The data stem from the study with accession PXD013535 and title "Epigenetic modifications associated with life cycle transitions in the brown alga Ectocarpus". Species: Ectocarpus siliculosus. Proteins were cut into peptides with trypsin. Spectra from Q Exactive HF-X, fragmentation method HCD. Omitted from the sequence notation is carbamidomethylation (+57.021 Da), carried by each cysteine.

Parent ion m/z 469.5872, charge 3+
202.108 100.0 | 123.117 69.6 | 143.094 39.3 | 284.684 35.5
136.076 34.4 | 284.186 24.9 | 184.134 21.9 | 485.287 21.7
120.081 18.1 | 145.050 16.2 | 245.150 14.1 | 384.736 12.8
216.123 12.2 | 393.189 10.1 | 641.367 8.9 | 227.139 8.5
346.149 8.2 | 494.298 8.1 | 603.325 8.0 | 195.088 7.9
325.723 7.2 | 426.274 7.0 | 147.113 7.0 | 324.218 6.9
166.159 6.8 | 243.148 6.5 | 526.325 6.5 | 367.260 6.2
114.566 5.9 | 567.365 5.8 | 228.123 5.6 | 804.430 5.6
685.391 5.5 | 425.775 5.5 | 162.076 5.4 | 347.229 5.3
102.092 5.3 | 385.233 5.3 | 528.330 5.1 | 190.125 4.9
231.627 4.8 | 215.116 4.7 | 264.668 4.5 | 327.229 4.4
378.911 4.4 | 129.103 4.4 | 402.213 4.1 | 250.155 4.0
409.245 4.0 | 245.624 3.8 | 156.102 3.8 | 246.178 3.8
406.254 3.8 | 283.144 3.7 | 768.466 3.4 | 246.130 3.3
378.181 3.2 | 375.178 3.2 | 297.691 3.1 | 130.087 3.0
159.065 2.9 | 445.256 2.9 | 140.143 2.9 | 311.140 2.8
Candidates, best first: {"GHPTPLYFFTVK": "near certain, 99%"}
Elemental formula: C70H99N15O16 | Calculated monoisotopic mass: 1405.7394 Da | Precursor error: +0.2 ppm | Intensity explained: 19% | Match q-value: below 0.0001 | Source protein: PDZ domain-containing protein (Esi_0032_0004, D7FX00) | Location: 425-436 | Species: Ectocarpus siliculosus | Observed mass: 1405.740 Da | Order not fixed by the main ion series: G1-H2, P3-T4, T10-V11
Marked peaks: 136.076 imm(Y); 120.081 imm(F); 393.189 b4; 641.367 y5; 494.298 y4; 603.325 b6; 195.088 b2; 147.113 y1; 804.430 y6; 347.229 y3; 129.103 y1-H2O; 245.624 b5++; 375.178 b4-H2O; 130.087 y1-NH3